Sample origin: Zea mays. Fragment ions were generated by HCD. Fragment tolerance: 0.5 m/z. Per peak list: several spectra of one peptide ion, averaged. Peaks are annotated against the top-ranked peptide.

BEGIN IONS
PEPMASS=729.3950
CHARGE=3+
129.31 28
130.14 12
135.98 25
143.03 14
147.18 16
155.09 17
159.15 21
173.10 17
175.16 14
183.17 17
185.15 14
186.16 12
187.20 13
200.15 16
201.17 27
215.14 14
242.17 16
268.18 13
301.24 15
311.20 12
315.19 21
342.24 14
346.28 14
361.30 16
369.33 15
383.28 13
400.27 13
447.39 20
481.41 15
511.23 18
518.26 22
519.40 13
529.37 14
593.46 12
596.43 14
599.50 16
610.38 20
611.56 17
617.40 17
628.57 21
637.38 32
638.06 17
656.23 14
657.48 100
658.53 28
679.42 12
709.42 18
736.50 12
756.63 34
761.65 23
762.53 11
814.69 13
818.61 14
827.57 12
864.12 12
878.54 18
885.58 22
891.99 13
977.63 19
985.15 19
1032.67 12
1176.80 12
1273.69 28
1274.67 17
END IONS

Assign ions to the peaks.
147.18: y1+
173.10: a2+
183.17: b2-H2O+
201.17: b2+
315.19: b3+
346.28: y3+
400.27: a4+
447.39: y4+
529.37: b5+
610.38: b6-H2O+
637.38: y12++
657.48: y6+
658.53: y6+ isotope
709.42: b7-H2O+
756.63: y7+
885.58: y8+
1032.67: y9+
1176.80: y11+
1273.69: y12+
1274.67: y12+ isotope

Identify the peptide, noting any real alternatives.
AENITVVSVPGSFEVPITAQK [99%]

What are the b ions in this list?
b2, b3 and b5.